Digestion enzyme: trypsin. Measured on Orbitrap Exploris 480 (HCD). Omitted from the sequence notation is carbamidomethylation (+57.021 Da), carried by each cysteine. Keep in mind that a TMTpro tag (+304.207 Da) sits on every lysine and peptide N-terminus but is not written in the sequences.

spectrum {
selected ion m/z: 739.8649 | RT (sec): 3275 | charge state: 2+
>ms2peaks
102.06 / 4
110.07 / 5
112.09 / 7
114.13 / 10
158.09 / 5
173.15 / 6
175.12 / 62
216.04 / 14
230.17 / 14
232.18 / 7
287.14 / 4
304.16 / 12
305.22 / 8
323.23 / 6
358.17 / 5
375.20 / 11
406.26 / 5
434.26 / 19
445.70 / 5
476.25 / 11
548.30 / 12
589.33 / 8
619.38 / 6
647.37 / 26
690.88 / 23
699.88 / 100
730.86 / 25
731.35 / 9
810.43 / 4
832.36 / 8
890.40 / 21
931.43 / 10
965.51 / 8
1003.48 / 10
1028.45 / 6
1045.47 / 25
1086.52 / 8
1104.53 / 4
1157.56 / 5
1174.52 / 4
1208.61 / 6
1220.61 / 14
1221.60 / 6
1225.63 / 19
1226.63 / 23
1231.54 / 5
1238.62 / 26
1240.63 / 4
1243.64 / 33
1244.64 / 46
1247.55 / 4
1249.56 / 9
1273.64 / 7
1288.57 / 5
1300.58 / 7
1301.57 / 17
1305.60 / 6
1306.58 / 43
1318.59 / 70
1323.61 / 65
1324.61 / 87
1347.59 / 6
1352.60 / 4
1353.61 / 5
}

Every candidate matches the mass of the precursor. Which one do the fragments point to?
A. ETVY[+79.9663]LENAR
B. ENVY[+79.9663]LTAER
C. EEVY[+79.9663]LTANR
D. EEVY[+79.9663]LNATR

Result: B, ENVY[+79.9663]LTAER.

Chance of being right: 99%
Fragment assignments:
ion	m/z
y1	175.12
y2	304.16
y3	375.20
y4	476.25
y5	589.33
y6	832.36
y7	931.43
y8	1045.47
b1	434.26
b2	548.30
b3	647.37
b4	890.40
b5	1003.48
b6	1104.53
y1-NH3	158.09
y2-NH3	287.14
y3-NH3	358.17
y8-NH3	1028.45
b6-H2O	1086.52
b7-H2O	1157.56
a1	406.26
a3	619.38
p-H3PO4 2+	690.88
p-H2O 2+	730.86
p-NH3 2+	731.35
imm E	102.06
imm R-NH3	112.09
imm Y(ph)	216.04
cleaved tag	305.22